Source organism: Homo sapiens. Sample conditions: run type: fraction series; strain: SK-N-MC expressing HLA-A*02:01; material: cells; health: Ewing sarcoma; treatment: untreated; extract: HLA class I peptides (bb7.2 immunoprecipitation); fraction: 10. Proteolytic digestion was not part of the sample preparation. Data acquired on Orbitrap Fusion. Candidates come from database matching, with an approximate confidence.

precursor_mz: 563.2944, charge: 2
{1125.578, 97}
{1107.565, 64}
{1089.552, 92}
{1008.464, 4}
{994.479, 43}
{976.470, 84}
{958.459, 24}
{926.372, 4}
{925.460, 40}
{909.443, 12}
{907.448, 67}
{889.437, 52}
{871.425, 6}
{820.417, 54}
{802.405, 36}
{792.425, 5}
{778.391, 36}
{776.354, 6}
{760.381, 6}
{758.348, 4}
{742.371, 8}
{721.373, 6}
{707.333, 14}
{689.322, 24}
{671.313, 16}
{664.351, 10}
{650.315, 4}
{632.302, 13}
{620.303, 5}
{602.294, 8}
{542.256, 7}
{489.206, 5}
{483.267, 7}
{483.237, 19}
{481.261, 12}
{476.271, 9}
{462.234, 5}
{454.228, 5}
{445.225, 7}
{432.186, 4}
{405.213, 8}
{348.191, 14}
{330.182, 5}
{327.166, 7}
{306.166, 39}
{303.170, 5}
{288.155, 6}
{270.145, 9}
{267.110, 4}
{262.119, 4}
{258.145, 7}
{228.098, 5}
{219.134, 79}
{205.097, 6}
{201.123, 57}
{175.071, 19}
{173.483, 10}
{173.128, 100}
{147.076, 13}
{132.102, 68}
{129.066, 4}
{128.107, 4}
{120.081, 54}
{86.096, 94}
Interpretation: SLFGGTSGLSSL - 0.99
Modified residues: none
Calculated monoisotopic mass: 1124.5714 Da
Precursor error: +2.6 ppm
Cleavages seen: 9 of 11
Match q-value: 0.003
Protein match: Probable E3 ubiquitin-protein ligase HECTD4 (HECTD4, Q9Y4D8)
Species: Homo sapiens
Precursor neutral mass: 1124.574 Da
What each peak is:
y1 132.102
y2 219.134
y3 306.166
y5 476.271
y7 664.351
y8 721.373
y9 778.391
y10 925.460
b2 201.123
b3 348.191
b4 405.213
b5 462.234
b7 650.315
b8 707.333
b9 820.417
b10 907.448
b11 994.479
y3-H2O 288.155
y9-H2O 760.381
b3-H2O 330.182
b7-H2O 632.302
b8-H2O 689.322
b9-H2O 802.405
b10-H2O 889.437
b11-H2O 976.470
a2 173.128
a9 792.425
prec 1125.578
internal-SS-CO 147.076
internal-SS 175.071
internal-FG 205.097
internal-SGL 258.145
internal-FGG 262.119
imm. L/I 86.096
imm. F 120.081